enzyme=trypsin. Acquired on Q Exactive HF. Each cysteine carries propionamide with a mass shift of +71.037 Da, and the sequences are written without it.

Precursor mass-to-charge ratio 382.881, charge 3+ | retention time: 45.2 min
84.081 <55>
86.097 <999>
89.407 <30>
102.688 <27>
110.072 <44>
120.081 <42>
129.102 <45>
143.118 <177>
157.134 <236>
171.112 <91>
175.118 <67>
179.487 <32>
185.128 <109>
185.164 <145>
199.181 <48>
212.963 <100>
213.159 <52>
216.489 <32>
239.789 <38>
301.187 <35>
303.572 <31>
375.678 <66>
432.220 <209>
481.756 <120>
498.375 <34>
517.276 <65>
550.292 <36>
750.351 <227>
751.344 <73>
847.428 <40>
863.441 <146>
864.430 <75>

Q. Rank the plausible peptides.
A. LAVLEPYWR (0.95)

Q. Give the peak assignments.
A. 86.10 immonium L/I, 143.12 internal-AV-CO, 157.13 a2, 171.11 internal-AV, 175.12 y1, 185.13 b2, 185.16 internal-VL-CO, 213.16 internal-VL, 375.68 y5^2, 432.22 y6^2, 481.76 y7^2, 517.28 y8^2, 750.35 y5, 863.44 y6

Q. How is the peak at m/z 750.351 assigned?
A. mz=750.351; ion=y5; description=the last 5 residues (EPYWR), charge 1+

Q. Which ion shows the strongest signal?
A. m/z 86.097, ion immonium L/I, the immonium ion of leucine or isoleucine.